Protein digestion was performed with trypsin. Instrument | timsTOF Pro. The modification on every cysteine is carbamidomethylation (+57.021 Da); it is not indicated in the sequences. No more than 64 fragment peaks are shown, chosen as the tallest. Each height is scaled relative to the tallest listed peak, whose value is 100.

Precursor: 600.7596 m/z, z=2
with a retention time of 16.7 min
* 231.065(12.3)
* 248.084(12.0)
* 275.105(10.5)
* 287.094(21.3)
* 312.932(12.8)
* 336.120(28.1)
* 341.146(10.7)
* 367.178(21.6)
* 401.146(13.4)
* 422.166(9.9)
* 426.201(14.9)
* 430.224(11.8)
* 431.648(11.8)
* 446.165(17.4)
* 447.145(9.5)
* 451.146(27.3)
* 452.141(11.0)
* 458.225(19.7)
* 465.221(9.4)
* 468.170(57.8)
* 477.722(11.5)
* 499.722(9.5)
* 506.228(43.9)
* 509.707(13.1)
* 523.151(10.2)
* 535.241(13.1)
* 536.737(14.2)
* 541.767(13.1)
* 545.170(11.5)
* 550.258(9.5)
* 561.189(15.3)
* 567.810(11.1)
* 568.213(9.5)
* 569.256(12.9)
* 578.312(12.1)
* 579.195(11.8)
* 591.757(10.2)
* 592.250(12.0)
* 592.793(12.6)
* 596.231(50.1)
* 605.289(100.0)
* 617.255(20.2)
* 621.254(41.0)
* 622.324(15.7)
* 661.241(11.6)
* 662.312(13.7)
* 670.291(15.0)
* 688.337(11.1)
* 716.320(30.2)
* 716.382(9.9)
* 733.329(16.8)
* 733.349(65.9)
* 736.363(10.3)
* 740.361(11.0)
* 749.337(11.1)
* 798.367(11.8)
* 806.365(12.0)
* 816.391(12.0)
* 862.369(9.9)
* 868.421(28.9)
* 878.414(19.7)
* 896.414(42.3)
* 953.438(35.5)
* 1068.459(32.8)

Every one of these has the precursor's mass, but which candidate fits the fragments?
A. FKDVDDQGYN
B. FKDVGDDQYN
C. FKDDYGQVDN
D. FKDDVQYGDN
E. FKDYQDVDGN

D: FKDDVQYGDN. How many b and y ions does each candidate match? 3 for A, 2 for B, 4 for C, 10 for D and 3 for E.

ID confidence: 99%
Explained peaks: {"y2": 248.084, "y4": 468.170, "y5": 596.231, "b4": 506.228, "b5": 605.289, "b6": 733.349, "b6(2+)": 367.178, "b7": 896.414, "b8": 953.438, "b9": 1068.459, "y2-NH3": 231.065, "y3-H2O": 287.094, "y4-NH3": 451.146, "y5-NH3": 579.195, "b6-NH3": 716.320, "b7-H2O": 878.414, "a7": 868.421, "prec-H2O(2+)": 591.757, "prec-NH3(2+)": 592.250, "internal YGD": 336.120, "internal KDDV": 458.225}